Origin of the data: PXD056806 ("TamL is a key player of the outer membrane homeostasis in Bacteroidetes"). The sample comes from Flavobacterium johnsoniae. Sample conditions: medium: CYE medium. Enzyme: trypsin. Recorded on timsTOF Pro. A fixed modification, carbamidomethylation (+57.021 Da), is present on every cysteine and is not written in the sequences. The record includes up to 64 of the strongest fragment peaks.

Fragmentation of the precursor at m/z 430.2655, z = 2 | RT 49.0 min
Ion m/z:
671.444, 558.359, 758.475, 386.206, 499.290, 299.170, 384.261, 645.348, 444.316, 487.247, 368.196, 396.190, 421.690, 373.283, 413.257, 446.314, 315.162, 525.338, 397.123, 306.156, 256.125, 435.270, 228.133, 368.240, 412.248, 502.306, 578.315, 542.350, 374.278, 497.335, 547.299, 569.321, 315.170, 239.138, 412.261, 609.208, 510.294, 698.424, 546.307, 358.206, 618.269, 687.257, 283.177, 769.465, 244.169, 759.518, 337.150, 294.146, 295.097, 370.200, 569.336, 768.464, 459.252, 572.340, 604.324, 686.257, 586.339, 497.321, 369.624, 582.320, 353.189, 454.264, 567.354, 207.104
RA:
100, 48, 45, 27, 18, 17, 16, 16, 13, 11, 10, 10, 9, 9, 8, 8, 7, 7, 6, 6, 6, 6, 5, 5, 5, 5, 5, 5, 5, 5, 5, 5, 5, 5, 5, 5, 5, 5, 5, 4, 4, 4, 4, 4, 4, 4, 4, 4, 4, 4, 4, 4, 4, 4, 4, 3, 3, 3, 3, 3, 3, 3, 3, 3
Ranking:
- TSLNAILK (80%)
- TSLNLIAK (15%)
Different peptides fit this precursor.
Peaks accounted for (best match): {"y3": 373.283, "y4": 444.316, "y5": 558.359, "y6": 671.444, "y7": 758.475, "b5": 487.247, "b6-H2O": 582.320, "a5": 459.252, "int. LNA": 299.170}